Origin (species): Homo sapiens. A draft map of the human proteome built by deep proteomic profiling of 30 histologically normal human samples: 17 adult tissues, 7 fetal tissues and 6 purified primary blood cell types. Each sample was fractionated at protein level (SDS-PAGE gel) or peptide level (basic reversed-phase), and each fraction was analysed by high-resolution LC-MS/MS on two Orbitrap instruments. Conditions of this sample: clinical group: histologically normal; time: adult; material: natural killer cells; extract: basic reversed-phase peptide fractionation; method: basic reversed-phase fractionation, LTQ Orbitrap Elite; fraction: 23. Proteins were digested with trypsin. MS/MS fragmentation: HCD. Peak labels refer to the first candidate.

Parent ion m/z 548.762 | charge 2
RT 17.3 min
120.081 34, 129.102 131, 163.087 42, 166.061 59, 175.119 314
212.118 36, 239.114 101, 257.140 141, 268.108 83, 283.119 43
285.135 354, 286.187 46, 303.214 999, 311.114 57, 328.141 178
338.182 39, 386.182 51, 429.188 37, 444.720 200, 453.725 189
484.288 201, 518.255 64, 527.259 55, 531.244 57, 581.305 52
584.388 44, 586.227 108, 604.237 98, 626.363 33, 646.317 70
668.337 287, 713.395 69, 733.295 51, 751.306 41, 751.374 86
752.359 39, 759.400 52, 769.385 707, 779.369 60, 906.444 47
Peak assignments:
y(1): 175.12
y(2): 303.21
y(4): 581.31
y(5): 668.34
y(6): 769.39
y(7): 906.44
y(7)++: 453.73
b(2): 328.14
b(3): 429.19
y(2)-NH3: 286.19
y(6)-H2O: 751.37
y(6)-NH3: 752.36
y(7)-H2O++: 444.72
a(1): 163.09
internal HT: 239.11
imm F: 120.08
Putative peptide: (+43.01)-FHTSYDKR
Reliability: 0.99
Also possible: none
Elemental formula: C48H69N15O15
Share of listed intensity explained: 63%
Taxon: Homo sapiens
Observed mass: 1095.509 Da
Residues the ladder does not order: Y5-D6